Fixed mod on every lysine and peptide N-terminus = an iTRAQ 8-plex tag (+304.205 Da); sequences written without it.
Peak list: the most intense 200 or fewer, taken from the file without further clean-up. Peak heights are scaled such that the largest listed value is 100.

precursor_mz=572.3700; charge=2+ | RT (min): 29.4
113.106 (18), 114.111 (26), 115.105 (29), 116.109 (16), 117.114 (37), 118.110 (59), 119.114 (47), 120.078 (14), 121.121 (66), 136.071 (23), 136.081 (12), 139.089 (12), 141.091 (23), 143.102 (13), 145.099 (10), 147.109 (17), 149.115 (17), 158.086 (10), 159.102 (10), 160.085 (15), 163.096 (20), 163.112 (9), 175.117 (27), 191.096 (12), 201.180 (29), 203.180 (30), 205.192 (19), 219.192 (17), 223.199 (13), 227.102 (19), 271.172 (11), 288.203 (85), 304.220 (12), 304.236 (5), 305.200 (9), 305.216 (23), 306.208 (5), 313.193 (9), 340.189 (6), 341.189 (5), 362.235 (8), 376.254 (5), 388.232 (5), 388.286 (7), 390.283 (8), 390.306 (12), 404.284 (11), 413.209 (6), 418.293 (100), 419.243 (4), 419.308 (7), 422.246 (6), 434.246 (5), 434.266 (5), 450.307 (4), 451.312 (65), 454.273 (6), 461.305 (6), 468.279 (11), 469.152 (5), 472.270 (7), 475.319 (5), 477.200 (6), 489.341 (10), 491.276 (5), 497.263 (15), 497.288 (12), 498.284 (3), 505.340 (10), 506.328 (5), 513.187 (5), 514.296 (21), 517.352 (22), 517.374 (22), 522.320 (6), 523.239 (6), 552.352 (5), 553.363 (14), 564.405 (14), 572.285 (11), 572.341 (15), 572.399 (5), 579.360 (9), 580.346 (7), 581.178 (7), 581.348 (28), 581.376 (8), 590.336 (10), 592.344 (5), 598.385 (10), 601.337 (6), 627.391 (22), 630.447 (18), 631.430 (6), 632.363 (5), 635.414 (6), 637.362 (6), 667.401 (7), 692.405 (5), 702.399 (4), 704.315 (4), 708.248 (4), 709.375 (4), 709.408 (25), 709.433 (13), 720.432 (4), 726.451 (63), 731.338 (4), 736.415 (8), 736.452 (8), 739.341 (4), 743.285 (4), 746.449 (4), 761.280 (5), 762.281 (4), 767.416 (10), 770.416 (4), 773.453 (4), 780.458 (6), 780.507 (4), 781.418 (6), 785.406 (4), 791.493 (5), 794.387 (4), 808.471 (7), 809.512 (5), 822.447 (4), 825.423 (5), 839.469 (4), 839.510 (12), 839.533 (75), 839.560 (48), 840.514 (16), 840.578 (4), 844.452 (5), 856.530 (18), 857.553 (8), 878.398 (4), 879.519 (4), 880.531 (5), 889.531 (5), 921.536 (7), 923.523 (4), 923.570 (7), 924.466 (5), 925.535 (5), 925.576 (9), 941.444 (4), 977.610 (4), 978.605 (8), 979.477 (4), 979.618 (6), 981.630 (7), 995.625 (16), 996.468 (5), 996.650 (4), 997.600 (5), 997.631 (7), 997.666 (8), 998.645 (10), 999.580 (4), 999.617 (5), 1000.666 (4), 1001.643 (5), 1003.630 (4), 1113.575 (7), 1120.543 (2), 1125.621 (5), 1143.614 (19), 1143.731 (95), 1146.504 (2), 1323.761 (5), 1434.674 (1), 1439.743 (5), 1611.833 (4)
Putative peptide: IVLPEIR
Confidence: probable, 95%
Not ruled out: none in contention
PTMs: only the fixed ones; Bonds covered: 5 of 6; Observed mass: 1142.725 Da
Peak annotations: 418.293 b1, 1143.731 prec, 288.203 y2, 121.121 tag reporter, 726.451 y6, 118.110 tag reporter, 119.114 tag reporter, 117.114 tag reporter, 115.105 tag reporter, 175.117 y1, 114.111 tag reporter, 517.374 b2, 627.391 y5, 514.296 y4, 113.106 tag reporter, 630.447 b3, 856.530 b5, 116.109 tag reporter, 497.263 y4-17, 709.433 y6-17, 390.306 a1, 271.172 y2-17

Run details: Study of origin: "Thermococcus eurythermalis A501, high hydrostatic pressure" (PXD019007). Species of origin: Thermococcus eurythermalis. Sample details: strain: A501; material: cells; medium: Thermococcales rich medium; genome: CP008887-CP008888. The proteins had been digested by trypsin. The spectra were recorded on TripleTOF 5600.